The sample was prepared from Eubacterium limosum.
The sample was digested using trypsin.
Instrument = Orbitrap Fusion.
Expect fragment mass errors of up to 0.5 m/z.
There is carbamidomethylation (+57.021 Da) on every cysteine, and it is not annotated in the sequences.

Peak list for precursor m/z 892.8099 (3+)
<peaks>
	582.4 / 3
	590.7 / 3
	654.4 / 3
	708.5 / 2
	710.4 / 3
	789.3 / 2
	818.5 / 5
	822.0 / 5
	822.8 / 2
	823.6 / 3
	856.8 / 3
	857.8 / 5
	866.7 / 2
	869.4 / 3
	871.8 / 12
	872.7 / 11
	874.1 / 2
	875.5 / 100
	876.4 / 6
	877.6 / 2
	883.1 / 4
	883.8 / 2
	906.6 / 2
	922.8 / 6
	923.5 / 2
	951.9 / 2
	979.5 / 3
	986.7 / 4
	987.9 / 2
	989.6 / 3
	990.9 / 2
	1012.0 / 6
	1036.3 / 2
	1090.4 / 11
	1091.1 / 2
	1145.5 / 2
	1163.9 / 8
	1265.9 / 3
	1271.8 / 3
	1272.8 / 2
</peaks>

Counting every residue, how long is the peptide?
26 residues long.

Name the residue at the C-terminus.
Residue: lysine (K).

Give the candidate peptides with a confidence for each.
AAAHFGVPDALELLGDLYLQGHAGLK (confidence 0.99)

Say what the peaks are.
582.4 [y6+] | 654.4 [b7+] | 710.4 [y7+] | 823.6 [y8+] | 986.7 [y9+] | 1012.0 [y19++] | 1090.4 [y21++] | 1163.9 [y22++] | 1265.9 [b25++] | 1271.8 [y12+] | 1272.8 [y12+ isotope]

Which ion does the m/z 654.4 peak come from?
m/z: 654.4 | Ion: b7+ | Description: the first 7 residues (AAAHFGV), charge 1+

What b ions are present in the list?
b7 and b25.

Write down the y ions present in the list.
y6, y7, y8, y9, y12, y19, y21 and y22.